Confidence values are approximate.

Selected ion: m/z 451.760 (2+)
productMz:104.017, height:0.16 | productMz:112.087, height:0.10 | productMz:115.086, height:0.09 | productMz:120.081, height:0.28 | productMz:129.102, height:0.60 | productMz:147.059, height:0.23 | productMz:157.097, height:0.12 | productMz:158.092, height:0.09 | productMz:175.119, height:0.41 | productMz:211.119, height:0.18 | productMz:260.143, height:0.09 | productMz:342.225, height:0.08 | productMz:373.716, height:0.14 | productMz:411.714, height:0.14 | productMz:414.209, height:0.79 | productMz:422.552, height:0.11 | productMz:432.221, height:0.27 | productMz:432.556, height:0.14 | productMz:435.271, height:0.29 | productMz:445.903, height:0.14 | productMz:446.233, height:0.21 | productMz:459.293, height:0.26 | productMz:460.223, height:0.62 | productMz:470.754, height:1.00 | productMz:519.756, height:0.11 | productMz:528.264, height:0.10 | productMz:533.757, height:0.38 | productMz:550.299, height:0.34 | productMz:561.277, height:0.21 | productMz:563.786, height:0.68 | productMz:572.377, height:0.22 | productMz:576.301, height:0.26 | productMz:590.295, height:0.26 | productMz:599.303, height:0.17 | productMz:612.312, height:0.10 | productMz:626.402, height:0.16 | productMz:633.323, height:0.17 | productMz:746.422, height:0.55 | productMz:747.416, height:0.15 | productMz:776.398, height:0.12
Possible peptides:
#1 GVC(pam)LAQLK: 40%
#2 something unlisted: 60%
Matched peaks: a2 = 129.102; y6 = 746.422; y4 = 459.293; y5 = 572.377; y6²⁺ = 373.716; b2 = 157.097

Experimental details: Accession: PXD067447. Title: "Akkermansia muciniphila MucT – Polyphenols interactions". The sample is from Akkermansia muciniphila ATCC BAA-835. Conditions of this sample: strain: MucT (ATCC BAA-835); material: cells; medium: basal medium; treatment: vehicle control; time: 12 h. Proteins were digested with trypsin. Which instrument and fragmentation? Orbitrap Exploris 480 and HCD.